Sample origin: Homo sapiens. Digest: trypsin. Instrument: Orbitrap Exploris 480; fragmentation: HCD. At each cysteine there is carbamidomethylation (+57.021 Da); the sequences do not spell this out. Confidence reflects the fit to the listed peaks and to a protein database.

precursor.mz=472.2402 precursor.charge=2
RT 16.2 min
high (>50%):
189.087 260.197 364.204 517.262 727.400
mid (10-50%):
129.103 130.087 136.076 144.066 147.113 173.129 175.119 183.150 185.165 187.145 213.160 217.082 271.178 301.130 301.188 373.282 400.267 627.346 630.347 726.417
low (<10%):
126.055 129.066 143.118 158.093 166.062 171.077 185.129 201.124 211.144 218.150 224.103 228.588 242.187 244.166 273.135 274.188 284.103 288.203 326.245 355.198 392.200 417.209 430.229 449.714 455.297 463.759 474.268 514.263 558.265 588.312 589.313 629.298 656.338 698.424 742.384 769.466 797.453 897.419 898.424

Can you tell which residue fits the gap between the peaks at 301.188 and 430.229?
The observed gap, 129.041, agrees with the residue mass of glutamate (E), 129.043.

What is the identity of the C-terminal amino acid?
Lysine, K.

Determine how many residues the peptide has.
Residues: 9.

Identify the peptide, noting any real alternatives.
  DTPISEGPK, very high

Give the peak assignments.
147.11 y1 +K, 244.17 y2 +P, 301.19 y3 +G, 430.23 y4 +E, 517.26 y5 +S, 630.35 y6 +I, 727.40 y7 +P, 364.20 y7^2, 217.08 b2 +DT, 129.10 y1-H2O, 130.09 y1-NH3, 355.20 y7-H2O^2, 189.09 a2, 173.13 int. IS-CO, 183.15 int. PI-CO, 201.12 int. IS, 211.14 int. PI
Probably mixed in: RVEELVAK (2+, m/z 472.28): 218.15 y2, 514.26 b4, 627.35 b5, 726.42 b6, 797.45 b7